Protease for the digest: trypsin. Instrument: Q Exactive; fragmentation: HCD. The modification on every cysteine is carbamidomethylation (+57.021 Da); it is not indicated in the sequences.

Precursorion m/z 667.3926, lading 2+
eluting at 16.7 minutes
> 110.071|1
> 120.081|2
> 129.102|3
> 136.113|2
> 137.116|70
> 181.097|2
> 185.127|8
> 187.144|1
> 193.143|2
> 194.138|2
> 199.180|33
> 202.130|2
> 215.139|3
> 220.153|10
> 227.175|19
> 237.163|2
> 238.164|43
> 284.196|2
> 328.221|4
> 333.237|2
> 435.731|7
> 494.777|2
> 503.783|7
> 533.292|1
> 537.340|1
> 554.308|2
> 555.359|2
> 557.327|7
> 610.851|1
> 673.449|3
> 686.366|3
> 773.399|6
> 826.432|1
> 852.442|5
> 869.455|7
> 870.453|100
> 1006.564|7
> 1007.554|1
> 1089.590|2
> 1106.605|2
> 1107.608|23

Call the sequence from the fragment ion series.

In neutral form, the 2+ precursor at m/z 667.3926 has a mass of 1332.771 Da.

Stepping through the y ions from the C-terminus, beginning from water plus a proton (19.018):
y1 185.127: +166.109 = R(+10.01)
y ion 557.327: +372.200 = residues left unassigned
y ion 686.366: +129.039 = E
y ion 773.399: +87.033 = S
y ion 870.453: +97.054 = P
y ion 1006.564: +136.111 = K(+8.01)
y ion 1107.608: +101.044 = T
Between the last y ion and the whole peptide (MH+): 226.17 = tentatively L/I + L/I

We read the b series from the N-terminus, starting from a proton (1.007):
b2 227.175: +226.168 = tentatively L/I + L/I
b3 328.221: +101.046 = T

That gives <gap 226.168>TK(+8)PSE<gap 372.200>R(+10); these steps do not settle the rest.

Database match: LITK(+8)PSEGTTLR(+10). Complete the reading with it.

- LI: calculated 226.168, observed 226.168
- GTTL: calculated 372.201, observed 372.200
Whole peptide: calculated 1332.773 Da, measured 1332.771.

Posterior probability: 99%
Peaks accounted for:
y1: 185.127
int IT-CO: 187.144
a2: 199.180
int IT: 215.139
int TK(+8)-H2O: 220.153
b2: 227.175
int TK(+8): 238.164
b3: 328.221
y8^2+: 435.731
y9-H2O^2+: 494.777
y9^2+: 503.783
y10^2+: 554.308
y5: 557.327
y11^2+: 610.851
y6: 686.366
y7: 773.399
y8-H2O: 852.442
y8: 870.453
y9: 1006.564
y10-H2O: 1089.590
y10: 1107.608